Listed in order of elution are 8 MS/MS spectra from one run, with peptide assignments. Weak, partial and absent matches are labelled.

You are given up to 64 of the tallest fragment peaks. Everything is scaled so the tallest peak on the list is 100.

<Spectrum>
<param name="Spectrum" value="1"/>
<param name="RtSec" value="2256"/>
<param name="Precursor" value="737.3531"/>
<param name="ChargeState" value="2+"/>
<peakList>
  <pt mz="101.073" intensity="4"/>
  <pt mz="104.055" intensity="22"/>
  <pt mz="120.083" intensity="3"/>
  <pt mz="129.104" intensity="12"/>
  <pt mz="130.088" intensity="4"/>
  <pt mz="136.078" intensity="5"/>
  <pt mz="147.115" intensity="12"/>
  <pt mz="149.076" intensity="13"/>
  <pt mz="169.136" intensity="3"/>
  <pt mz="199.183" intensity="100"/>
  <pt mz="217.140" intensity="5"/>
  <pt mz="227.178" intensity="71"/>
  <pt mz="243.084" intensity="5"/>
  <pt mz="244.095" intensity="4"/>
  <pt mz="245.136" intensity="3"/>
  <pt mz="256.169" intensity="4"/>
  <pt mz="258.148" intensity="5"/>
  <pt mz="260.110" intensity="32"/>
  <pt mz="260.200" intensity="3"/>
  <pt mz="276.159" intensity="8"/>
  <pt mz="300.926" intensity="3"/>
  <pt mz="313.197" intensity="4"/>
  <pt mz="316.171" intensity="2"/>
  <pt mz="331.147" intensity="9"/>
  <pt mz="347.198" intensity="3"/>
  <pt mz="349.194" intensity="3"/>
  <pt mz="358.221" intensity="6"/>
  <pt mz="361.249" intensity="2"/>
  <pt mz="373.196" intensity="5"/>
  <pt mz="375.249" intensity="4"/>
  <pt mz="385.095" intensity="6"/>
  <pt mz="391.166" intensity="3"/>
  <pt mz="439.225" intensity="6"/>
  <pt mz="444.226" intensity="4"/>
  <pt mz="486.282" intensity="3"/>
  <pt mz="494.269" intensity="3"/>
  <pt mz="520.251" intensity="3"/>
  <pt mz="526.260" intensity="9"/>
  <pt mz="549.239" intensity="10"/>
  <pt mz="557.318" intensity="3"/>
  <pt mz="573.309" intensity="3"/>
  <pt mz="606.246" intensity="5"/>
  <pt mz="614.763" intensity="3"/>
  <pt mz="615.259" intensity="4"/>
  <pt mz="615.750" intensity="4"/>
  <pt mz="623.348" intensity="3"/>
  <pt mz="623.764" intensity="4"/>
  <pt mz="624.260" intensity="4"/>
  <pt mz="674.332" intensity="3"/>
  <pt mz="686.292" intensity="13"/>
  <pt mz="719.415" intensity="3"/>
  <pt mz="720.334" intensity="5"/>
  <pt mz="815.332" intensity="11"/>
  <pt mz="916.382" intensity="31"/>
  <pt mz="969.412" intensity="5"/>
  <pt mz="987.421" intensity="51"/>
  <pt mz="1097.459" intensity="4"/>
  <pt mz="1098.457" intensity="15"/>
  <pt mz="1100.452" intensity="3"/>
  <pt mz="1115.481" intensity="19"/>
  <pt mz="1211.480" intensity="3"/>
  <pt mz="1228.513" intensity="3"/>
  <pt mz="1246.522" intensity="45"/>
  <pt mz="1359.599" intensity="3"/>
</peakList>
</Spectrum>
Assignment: IIMQATEC[Carbamidomethyl]SYEK isolated at M+1
Posterior probability: 0.99
Other contenders: nothing close
Chemical formula: C62H101N15O22S2
Share of listed intensity explained: 83%
Peak identities:
147.115: y1
276.159: y2
439.225: y3
526.260: y4
686.292: y5
815.332: y6
916.382: y7
987.421: y8
1115.481: y9
1246.522: y10
623.764: y10++
1359.599: y11
227.178: b2
358.221: b3
486.282: b4
557.318: b5
129.104: y1-H2O
130.088: y1-NH3
258.148: y2-H2O
969.412: y8-H2O
1098.457: y9-NH3
549.239: y9-H2O++
1228.513: y10-H2O
614.763: y10-H2O++
199.183: a2
217.140: internal-IM-CO
245.136: internal-IM
260.110: internal-MQ
331.147: internal-MQA
373.196: internal-IMQ
101.073: immonium Q
104.055: immonium M
136.078: immonium Y
615.259: y10-H2O++ isotope
624.260: y10++ isotope

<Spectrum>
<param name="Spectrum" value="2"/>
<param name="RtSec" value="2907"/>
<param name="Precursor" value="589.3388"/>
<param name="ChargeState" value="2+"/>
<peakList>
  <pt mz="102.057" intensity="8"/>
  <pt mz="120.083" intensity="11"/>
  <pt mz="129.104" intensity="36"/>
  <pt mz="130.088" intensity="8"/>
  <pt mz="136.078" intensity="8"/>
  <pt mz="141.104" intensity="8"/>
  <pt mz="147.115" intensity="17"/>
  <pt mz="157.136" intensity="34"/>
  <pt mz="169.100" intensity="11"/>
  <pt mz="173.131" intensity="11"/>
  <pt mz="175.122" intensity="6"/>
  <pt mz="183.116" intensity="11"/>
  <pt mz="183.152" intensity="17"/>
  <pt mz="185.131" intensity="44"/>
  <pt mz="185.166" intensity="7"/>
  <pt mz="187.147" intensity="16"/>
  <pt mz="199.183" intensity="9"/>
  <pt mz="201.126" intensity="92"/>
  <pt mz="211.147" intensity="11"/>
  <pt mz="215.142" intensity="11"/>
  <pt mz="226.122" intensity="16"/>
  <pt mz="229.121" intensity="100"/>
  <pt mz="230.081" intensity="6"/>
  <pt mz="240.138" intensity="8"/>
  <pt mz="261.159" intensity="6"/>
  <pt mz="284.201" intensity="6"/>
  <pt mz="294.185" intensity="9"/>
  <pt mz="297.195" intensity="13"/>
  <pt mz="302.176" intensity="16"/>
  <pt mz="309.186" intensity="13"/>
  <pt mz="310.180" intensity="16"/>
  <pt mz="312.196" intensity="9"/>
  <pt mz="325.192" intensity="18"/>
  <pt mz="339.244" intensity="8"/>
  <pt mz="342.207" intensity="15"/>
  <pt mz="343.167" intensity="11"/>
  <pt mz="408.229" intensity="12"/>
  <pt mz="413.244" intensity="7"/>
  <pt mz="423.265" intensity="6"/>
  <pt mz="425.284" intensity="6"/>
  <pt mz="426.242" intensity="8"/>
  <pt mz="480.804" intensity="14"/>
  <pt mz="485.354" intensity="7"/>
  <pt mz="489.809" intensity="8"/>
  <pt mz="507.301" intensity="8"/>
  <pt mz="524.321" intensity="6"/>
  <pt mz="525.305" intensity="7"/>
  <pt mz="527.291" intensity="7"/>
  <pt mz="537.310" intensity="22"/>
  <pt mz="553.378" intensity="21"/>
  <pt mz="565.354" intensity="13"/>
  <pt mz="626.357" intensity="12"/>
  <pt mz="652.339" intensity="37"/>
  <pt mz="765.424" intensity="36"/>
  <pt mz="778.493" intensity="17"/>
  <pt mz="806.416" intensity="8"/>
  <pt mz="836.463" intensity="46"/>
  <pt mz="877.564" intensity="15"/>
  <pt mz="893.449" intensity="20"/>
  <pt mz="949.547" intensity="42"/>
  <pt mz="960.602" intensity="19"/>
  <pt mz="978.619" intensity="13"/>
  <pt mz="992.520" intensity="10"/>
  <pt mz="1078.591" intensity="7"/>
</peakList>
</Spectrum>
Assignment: VEIALN[Deamidated]NIYK
Posterior probability: 0.95
Other contenders: nothing close
Chemical formula: C54H88N12O17
Share of listed intensity explained: 55%
Peak identities:
147.115: y1
310.180: y2
423.265: y3
537.310: y4
652.339: y5
765.424: y6
836.463: y7
949.547: y8
1078.591: y9
229.121: b2
342.207: b3
413.244: b4
129.104: y1-H2O
130.088: y1-NH3
201.126: a2
157.136: internal-IA-CO
185.131: internal-IA
230.081: internal-N[Deamidated]N
343.167: internal-LN[Deamidated]N
102.057: immonium E
136.078: immonium Y

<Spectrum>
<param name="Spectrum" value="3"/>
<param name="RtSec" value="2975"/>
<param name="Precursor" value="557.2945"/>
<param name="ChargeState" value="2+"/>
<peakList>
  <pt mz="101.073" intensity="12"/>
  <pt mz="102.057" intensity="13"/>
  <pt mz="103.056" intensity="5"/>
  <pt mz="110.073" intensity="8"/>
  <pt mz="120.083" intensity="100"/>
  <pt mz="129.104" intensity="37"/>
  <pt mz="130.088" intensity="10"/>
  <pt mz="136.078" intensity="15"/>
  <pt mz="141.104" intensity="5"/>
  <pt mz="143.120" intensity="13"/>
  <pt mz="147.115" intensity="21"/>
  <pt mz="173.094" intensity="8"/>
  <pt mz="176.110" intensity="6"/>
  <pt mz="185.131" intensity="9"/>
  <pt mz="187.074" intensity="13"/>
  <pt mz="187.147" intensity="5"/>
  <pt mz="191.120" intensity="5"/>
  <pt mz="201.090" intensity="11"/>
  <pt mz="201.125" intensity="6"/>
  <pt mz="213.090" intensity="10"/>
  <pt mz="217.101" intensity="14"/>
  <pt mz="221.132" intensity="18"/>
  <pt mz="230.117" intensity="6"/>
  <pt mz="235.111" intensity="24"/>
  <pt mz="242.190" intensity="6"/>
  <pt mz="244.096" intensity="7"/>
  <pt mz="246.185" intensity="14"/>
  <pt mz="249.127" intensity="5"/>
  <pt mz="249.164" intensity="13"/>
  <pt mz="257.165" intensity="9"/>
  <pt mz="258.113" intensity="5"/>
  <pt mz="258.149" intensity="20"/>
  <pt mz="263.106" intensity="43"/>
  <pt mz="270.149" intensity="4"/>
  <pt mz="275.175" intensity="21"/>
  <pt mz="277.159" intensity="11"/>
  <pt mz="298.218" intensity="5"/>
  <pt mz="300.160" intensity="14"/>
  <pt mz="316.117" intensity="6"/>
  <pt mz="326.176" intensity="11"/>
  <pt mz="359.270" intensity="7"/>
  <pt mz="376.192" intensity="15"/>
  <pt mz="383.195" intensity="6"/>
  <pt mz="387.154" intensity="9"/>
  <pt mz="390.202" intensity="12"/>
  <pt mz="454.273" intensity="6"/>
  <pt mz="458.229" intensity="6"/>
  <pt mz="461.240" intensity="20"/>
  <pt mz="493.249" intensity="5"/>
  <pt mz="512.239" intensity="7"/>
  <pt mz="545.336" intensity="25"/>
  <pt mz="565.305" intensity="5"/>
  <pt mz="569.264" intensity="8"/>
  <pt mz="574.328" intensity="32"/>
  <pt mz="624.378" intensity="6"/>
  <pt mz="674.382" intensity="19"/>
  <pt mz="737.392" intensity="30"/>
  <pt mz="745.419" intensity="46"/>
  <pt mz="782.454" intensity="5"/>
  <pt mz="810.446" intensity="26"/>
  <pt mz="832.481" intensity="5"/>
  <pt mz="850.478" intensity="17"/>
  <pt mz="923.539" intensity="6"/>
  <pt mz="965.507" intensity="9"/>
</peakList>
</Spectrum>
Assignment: FDLYLADQK isolated at M+1
Posterior probability: 0.99
Other contenders: nothing close
Chemical formula: C52H77N11O16
Share of listed intensity explained: 57%
Peak identities:
147.115: y1
275.175: y2
390.202: y3
461.240: y4
574.328: y5
737.392: y6
850.478: y7
965.507: y8
263.106: b2
376.192: b3
129.104: y1-H2O
130.088: y1-NH3
257.165: y2-H2O
258.149: y2-NH3
235.111: a2
185.131: internal-LA
187.074: internal-AD
244.096: internal-DQ
249.164: internal-LY-CO
277.159: internal-LY
300.160: internal-LAD
101.073: immonium Q
120.083: immonium F
136.078: immonium Y

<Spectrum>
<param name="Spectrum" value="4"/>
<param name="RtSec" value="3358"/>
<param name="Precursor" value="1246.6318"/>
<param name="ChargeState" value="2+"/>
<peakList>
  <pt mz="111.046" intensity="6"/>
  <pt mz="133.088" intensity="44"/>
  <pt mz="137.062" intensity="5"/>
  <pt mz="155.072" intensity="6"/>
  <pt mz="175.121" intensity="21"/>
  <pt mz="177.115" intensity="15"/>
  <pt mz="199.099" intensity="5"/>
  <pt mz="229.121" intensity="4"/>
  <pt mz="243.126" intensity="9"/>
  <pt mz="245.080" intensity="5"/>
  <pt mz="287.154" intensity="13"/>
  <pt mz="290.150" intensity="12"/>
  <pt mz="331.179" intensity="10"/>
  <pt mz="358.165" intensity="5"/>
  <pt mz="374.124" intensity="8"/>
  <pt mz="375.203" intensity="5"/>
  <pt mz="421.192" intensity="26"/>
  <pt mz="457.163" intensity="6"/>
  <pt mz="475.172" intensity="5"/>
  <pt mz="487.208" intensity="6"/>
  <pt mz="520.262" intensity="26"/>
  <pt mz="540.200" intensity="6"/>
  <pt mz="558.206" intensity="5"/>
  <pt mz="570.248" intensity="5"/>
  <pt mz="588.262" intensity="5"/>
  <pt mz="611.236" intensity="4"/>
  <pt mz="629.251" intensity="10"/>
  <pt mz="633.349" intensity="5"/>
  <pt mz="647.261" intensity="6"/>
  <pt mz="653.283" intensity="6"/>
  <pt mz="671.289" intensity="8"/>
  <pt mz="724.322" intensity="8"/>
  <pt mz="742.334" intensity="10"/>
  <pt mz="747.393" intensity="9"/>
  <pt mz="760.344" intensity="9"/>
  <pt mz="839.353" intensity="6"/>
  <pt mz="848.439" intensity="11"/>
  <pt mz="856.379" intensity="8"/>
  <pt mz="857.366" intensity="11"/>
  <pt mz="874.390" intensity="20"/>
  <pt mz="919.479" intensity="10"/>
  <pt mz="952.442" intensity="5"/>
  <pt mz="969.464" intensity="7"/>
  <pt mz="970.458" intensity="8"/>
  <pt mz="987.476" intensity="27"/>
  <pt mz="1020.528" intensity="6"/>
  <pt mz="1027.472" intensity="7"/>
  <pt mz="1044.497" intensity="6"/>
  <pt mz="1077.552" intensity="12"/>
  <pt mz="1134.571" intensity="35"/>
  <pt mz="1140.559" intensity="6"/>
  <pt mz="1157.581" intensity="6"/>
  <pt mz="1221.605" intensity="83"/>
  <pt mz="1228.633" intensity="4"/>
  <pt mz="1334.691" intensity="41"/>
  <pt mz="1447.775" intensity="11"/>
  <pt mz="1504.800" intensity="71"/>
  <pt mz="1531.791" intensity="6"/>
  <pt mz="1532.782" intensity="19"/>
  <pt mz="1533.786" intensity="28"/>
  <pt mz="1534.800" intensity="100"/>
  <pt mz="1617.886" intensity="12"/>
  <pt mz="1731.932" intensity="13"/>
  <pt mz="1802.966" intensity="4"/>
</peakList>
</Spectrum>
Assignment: IDEETTANIGLISGGTATNIVMDR isolated at M+1
Posterior probability: 0.99
Other contenders: nothing close
Chemical formula: C103H175N29O40S
Share of listed intensity explained: 63%
Peak identities:
175.121: y1
290.150: y2
421.192: y3
520.262: y4
633.349: y5
747.393: y6
848.439: y7
919.479: y8
1020.528: y9
1077.552: y10
1134.571: y11
1221.605: y12
1334.691: y13
1447.775: y14
1504.800: y15
1617.886: y16
1731.932: y17
1802.966: y18
229.121: b2
358.165: b3
487.208: b4
588.262: b5
760.344: b7
874.390: b8
987.476: b9
1044.497: b10
1157.581: b11
570.248: b5-H2O
742.334: b7-H2O
856.379: b8-H2O
857.366: b8-NH3
969.464: b9-H2O
970.458: b9-NH3
1027.472: b10-NH3
1140.559: b11-NH3
245.080: internal-DE
374.124: internal-DEE
475.172: internal-DEET

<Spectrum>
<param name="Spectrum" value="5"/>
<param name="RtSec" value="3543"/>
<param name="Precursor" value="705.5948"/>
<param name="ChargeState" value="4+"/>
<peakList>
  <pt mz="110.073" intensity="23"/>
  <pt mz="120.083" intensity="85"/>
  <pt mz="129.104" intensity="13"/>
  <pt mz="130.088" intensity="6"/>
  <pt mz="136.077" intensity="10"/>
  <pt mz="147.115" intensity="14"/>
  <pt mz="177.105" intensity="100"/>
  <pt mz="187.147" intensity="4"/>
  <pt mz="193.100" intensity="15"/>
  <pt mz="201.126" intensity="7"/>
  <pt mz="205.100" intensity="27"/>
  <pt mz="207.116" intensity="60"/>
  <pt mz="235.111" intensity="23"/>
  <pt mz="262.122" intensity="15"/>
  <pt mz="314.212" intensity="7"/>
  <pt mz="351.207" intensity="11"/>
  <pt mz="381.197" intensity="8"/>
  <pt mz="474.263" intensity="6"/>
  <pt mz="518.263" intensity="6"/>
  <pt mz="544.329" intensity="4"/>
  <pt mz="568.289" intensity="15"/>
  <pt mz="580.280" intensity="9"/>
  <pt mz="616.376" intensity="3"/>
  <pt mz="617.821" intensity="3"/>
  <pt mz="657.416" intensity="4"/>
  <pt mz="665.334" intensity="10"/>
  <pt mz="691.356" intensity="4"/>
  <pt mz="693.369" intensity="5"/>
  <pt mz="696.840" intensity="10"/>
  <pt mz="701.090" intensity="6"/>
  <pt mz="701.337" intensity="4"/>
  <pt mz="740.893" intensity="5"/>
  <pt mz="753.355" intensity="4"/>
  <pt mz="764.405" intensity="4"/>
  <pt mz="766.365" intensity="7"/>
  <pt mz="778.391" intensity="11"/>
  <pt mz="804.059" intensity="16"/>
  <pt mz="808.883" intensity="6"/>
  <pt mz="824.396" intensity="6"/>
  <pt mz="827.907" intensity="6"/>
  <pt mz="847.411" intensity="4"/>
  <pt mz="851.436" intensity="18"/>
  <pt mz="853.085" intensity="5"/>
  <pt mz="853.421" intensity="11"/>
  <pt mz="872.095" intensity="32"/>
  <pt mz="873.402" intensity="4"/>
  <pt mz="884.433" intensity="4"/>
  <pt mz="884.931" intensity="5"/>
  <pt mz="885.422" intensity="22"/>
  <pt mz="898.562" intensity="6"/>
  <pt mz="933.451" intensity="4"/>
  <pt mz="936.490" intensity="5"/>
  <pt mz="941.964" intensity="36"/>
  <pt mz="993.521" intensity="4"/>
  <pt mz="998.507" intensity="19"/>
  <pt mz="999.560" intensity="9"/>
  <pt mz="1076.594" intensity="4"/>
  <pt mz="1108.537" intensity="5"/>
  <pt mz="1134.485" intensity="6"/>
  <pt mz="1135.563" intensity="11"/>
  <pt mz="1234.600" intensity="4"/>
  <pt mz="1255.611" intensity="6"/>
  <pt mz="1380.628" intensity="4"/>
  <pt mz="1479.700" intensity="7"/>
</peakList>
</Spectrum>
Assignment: GFGFIEREN[Deamidated]GDDVFVHFSAIGGDGFK isolated at M+1
Posterior probability: 0.85
Other contenders: nothing close
Chemical formula: C129H180N32O40
Share of listed intensity explained: 69%
Peak identities:
147.115: y1
351.207: y3
580.280: y6
693.369: y7
764.405: y8
851.436: y9
998.507: y10
1135.563: y11
568.289: y11++
617.821: y12++
691.356: y13++
740.893: y14++
884.433: y17++
766.365: y21+++
804.059: y22+++
853.085: y23+++
872.095: y24+++
205.100: b2
262.122: b3
129.104: y1-H2O
130.088: y1-NH3
847.411: y16-NH3++
177.105: a2
701.090: precursor-NH3++++
207.116: internal-FS-CO
235.111: internal-FS
110.073: immonium H
120.083: immonium F
701.337: precursor-NH3++++ isotope
853.421: y23+++ isotope
884.931: y17++ isotope

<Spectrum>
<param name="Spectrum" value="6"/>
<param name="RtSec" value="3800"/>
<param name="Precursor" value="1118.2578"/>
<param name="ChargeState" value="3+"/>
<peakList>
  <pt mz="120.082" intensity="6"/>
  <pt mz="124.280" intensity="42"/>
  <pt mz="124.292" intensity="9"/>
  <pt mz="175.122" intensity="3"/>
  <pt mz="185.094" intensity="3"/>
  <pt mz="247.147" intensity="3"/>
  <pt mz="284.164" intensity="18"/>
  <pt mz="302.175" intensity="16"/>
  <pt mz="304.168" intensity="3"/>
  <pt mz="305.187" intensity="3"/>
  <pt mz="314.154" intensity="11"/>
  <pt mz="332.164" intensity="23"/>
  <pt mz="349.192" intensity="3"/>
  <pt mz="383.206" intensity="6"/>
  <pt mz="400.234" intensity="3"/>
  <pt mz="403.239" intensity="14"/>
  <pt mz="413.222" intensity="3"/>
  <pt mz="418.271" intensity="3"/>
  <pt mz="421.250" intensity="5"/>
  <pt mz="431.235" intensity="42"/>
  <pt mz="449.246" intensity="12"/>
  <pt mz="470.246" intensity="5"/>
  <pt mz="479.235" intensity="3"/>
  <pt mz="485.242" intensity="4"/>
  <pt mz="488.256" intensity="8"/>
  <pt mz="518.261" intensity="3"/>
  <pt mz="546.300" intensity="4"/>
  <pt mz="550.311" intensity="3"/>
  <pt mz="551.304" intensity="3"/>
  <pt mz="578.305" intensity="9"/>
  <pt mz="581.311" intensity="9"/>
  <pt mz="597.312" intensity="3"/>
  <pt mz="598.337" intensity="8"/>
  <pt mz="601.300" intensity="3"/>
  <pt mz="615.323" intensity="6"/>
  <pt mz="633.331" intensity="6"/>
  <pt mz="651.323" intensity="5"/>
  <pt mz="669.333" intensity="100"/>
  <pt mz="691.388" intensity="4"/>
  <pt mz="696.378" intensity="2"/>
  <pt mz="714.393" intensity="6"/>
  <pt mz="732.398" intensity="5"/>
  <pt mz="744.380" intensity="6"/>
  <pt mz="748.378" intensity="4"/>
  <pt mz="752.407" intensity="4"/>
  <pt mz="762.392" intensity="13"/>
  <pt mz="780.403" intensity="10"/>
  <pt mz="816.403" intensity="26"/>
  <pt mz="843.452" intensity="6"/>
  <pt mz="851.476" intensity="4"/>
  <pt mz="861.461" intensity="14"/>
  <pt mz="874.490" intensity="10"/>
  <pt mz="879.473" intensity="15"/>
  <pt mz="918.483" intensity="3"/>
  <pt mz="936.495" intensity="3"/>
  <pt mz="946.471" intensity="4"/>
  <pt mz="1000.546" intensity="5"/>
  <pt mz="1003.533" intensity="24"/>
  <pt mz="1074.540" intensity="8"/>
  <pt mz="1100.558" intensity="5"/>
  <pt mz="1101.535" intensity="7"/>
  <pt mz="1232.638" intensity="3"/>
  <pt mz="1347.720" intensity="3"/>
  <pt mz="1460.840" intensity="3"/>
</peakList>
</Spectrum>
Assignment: LIGEFNKIDVAFLPIGDNYTMGPEEAVIASK isolated at M+1
Posterior probability: 0.55
Other contenders: nothing close
Peak identities:
305.187: y3
418.271: y4
1000.546: y10
1232.638: y12
946.471: y18++
1460.840: b13
120.082: immonium F

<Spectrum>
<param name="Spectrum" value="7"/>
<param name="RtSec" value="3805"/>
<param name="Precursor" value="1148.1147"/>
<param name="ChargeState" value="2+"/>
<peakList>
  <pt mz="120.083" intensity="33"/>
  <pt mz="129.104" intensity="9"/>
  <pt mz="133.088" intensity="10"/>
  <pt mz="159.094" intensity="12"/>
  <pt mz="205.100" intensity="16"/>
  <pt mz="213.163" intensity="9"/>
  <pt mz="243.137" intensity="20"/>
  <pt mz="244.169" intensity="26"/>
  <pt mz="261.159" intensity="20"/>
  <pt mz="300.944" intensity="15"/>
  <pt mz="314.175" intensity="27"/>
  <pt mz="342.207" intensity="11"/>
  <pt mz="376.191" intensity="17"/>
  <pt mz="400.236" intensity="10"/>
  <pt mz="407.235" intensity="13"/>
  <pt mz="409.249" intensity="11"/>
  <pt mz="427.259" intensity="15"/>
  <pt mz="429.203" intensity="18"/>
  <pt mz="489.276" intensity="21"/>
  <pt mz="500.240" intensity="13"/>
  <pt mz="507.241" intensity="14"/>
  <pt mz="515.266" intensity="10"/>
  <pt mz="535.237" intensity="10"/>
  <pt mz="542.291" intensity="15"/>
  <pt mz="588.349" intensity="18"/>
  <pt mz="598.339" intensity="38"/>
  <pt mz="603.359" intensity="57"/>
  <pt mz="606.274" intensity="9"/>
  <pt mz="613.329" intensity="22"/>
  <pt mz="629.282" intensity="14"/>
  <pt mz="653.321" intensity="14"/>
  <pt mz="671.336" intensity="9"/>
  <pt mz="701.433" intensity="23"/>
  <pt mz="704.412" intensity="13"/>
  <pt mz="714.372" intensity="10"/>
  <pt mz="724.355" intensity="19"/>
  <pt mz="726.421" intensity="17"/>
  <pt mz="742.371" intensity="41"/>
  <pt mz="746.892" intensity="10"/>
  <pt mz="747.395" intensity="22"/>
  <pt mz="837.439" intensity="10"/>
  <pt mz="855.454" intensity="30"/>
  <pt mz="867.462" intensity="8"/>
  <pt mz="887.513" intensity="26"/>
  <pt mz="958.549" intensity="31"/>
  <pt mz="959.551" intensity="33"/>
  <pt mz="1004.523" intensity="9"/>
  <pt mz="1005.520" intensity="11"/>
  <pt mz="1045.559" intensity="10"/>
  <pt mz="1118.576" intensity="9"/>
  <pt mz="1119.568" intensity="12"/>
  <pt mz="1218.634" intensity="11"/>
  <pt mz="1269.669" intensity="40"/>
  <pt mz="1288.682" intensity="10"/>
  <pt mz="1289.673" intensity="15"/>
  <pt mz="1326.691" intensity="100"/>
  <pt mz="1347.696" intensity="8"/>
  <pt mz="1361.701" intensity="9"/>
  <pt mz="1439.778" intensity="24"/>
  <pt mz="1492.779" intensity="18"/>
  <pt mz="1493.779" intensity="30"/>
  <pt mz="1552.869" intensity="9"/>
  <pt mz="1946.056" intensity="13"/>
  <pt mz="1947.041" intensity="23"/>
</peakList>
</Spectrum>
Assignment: ELAIEDALIGPSFAYTPVYPK isolated at M+1
Posterior probability: 0.99
Other contenders: nothing close
Chemical formula: C109H164N22O32
Share of listed intensity explained: 47%
Peak identities:
244.169: y2
407.235: y3
603.359: y5
704.412: y6
1269.669: y11
1326.691: y12
1439.778: y13
1552.869: y14
243.137: b2
314.175: b3
427.259: b4
671.336: b6
742.371: b7
855.454: b8
129.104: y1-H2O
489.276: y4-NH3
409.249: b4-H2O
653.321: b6-H2O
724.355: b7-H2O
837.439: b8-H2O
714.372: a7
429.203: internal-AIED
120.083: immonium F

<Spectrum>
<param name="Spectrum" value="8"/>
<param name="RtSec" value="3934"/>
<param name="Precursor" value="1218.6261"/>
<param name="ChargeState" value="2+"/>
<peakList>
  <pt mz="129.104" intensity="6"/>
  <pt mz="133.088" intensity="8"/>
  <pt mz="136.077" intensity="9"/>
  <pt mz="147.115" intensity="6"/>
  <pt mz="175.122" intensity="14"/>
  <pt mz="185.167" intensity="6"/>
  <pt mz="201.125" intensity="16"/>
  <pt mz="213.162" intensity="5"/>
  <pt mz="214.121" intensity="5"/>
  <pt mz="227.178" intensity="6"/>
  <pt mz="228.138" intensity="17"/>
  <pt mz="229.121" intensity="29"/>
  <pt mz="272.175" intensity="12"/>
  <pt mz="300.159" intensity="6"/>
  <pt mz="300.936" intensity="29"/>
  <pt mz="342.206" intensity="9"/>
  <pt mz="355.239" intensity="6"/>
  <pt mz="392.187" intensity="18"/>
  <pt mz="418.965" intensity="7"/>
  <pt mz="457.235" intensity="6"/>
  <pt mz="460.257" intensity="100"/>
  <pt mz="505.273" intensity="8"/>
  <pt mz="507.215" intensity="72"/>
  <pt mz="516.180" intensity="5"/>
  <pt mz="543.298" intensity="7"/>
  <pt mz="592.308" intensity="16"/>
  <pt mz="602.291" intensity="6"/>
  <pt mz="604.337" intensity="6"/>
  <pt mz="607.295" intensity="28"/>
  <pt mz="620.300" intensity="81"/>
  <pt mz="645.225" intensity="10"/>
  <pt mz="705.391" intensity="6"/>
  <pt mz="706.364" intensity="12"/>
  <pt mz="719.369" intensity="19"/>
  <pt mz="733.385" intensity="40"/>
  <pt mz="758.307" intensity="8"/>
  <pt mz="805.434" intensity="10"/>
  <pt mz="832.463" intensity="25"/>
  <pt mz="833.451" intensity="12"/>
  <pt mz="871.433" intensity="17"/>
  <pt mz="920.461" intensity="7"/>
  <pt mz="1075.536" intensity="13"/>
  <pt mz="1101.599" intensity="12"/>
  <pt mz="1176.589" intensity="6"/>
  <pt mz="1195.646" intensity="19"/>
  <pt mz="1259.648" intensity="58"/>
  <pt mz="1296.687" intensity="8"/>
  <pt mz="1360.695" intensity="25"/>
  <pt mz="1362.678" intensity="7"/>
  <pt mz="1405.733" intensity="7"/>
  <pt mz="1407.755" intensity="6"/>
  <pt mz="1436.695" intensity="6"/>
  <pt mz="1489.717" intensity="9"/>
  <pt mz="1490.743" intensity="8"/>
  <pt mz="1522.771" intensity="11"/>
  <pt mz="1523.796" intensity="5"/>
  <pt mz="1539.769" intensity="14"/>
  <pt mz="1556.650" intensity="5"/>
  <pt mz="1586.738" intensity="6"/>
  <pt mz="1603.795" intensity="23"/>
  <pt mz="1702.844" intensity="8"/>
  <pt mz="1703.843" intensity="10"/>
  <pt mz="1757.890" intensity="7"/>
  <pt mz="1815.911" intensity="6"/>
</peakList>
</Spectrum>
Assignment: DIYDILVNETPIEDVVM[Oxidation]PTSR isolated at M+1
Posterior probability: 0.99
Other contenders: nothing close
Chemical formula: C106H171N25O38S
Share of listed intensity explained: 71%
Peak identities:
175.122: y1
460.257: y4
607.295: y5
706.364: y6
805.434: y7
920.461: y8
1259.648: y11
1360.695: y12
1603.795: y14
1702.844: y15
229.121: b2
392.187: b3
507.215: b4
620.300: b5
733.385: b6
832.463: b7
1075.536: b9
1176.589: b10
543.298: y5-CH4SO
1195.646: y11-CH4SO
602.291: b5-H2O
201.125: a2
592.308: a5
705.391: a6
185.167: internal-LV-CO
213.162: internal-LV
214.121: internal-VN
227.178: internal-IL
342.206: internal-DIL
457.235: internal-IEDV
505.273: internal-IYDI
136.077: immonium Y
1703.843: y15 isotope

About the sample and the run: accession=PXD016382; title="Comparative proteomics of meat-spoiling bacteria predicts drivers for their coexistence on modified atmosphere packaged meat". Recorded for this sample: material: bacterial cells; medium: meat simulation medium; time: exponential growth phase. Enzyme: trypsin. Acquisition details: instrument Q Exactive HF-X, fragmentation HCD.